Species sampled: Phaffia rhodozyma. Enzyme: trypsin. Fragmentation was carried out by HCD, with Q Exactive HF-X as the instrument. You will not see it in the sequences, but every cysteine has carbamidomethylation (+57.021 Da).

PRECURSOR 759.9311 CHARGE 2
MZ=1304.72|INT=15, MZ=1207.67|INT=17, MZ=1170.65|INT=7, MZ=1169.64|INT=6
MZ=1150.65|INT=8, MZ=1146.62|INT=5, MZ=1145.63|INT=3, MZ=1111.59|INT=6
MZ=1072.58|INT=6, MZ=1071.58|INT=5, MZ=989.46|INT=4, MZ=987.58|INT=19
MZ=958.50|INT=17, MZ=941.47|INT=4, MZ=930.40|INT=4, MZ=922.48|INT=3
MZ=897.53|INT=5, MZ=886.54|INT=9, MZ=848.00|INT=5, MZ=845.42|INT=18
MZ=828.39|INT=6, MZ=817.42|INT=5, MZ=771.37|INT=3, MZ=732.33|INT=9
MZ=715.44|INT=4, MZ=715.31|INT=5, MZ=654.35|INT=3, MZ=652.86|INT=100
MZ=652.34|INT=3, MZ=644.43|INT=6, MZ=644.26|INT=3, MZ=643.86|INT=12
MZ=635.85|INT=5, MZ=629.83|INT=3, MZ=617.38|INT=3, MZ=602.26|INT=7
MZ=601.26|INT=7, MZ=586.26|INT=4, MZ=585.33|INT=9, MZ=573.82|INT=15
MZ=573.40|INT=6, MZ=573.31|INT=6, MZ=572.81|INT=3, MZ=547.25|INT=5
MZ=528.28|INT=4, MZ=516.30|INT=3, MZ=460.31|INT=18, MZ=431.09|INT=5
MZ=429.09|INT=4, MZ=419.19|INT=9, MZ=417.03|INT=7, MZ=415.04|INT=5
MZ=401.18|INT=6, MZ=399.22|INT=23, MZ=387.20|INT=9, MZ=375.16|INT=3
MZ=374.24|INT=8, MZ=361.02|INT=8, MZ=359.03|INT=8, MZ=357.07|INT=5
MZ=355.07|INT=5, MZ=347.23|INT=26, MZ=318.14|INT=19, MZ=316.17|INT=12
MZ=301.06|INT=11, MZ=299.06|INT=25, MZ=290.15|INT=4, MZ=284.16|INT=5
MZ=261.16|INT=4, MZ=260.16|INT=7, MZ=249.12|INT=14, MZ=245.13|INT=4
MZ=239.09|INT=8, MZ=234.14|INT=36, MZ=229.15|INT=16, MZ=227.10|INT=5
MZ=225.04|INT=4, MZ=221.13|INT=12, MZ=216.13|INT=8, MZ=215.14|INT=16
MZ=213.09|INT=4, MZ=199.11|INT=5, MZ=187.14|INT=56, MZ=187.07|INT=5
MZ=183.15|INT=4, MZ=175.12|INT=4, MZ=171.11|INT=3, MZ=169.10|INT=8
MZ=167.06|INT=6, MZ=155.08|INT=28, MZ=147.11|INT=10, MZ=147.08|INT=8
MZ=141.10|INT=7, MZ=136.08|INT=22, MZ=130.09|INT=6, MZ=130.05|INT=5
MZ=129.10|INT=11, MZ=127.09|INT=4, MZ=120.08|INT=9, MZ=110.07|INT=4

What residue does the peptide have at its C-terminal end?
Lysine (K).

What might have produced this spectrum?
TLPGYTQNAIILSK, 0.99

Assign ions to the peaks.
127.09 = PG-CO internal | 129.10 = y1-H2O | 130.09 = y1-NH3 | 136.08 = immonium Y | 147.11 = y1 | 155.08 = PG internal | 187.14 = a2 | 215.14 = b2 | 216.13 = y2-H2O | 234.14 = y2 | 318.14 = PGY internal | 347.23 = y3 | 419.19 = PGYT internal | 460.31 = y4 | 547.25 = PGYTQ internal | 573.40 = y5 | 643.86 = y12-H2O++ | 644.43 = y6 | 652.86 = y12++ | 886.54 = y8 | 987.58 = y9 | 1150.65 = y10 | 1207.67 = y11 | 1304.72 = y12

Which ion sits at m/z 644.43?
The annotation at m/z 644.43 is y6, which stands for the last 6 residues (AIILSK), charge 1+.

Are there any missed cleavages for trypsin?
None present.

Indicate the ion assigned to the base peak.
m/z 652.86 is due to y12++, that is, the last 12 residues (PGYTQNAIILSK), charge 2+.

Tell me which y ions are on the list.
y1, y2, y3, y4, y5, y6, y8, y9, y10, y11 and y12.